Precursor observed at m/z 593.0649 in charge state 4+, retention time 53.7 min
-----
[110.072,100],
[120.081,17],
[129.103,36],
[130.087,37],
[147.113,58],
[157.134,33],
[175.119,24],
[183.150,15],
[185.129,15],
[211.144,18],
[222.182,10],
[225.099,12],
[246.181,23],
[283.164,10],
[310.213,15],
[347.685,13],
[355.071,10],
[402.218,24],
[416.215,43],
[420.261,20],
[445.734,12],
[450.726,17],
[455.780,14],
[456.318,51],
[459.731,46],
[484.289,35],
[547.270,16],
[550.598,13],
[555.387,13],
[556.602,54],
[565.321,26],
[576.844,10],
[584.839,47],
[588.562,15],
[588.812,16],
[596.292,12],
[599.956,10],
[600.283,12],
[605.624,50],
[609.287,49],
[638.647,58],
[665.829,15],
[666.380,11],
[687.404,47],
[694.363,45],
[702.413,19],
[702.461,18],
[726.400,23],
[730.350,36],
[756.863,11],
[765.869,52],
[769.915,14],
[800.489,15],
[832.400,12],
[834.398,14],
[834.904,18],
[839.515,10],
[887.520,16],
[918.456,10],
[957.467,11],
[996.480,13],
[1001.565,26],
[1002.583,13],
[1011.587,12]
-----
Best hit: RAISHEHSPSDLEAHFVPLVK
Est. probability: 99%
Mods: none; Mass error: +0.7 ppm; Intensity explained: 75%; Bond coverage: 13 of 20; Neutral mass: 2368.230 Da
Assignments:
y1 +K: 147.113
y2 +V: 246.181
y4 +PL: 456.318
y5 +V: 555.387
y6 +F: 702.461
y7 +H: 839.515
y7++: 420.261
y8++ +A: 455.780
y10++ +LE: 576.844
y13++ +PSD: 726.400
y14++ +S: 769.915
b5: 565.321
b5++: 283.164
b6 +E: 694.363
b6++: 347.685
b7++ +H: 416.215
b8 +S: 918.456
b8++: 459.731
b11++ +PSD: 609.287
b12++ +L: 665.829
b13++ +E: 730.350
b14++ +A: 765.869
b15++ +H: 834.398
b15+++: 556.602
b16+++ +F: 605.624
b17++ +V: 957.467
b17+++: 638.647
y1-H2O: 129.103
y1-NH3: 130.087
b8-H2O++: 450.726
b11-H2O++: 600.283
b14-H2O++: 756.863
precursor-H2O++++: 588.562
precursor-NH3++++: 588.812
int AI-CO: 157.134
int PL-CO: 183.150
int AI: 185.129
int PL: 211.144
int SH: 225.099
int VPL: 310.213
imm. H: 110.072
imm. F: 120.081
b15++ M+1: 834.904

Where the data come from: Biological source: Homo sapiens. Fragment ions were generated by HCD.